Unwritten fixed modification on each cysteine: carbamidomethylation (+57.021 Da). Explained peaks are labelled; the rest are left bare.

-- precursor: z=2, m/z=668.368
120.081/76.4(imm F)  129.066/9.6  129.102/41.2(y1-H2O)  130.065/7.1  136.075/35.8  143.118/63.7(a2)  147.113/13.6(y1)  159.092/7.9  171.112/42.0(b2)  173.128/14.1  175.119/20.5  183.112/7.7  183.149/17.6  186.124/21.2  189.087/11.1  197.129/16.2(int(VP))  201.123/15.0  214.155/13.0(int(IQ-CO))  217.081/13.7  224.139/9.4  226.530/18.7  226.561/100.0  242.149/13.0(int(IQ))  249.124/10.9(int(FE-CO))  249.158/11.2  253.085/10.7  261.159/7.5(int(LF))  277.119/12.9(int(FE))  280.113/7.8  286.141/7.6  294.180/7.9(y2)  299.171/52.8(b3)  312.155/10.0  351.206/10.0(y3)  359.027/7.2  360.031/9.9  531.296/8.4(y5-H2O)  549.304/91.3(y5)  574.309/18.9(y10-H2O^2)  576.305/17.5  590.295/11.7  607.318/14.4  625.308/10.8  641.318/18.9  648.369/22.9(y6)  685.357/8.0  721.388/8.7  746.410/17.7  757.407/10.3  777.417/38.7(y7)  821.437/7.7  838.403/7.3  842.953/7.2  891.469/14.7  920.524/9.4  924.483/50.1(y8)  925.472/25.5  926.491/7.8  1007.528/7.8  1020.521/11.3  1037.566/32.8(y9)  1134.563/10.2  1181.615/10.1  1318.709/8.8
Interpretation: GIQLFEVPTGFK
P(correct): 0.99
Elemental formula: C64H98N14O17
Backbone bonds with an ion: 9 of 11
Peptide ends: one end was not made by the enzyme

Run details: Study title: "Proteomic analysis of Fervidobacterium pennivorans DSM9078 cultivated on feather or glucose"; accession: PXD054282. The analysed material came from Fervidobacterium pennivorans DSM 9078. Conditions of this sample: strain: DSM 9078; genome: CP003260. Digest: trypsin. Recorded on Orbitrap Exploris 480.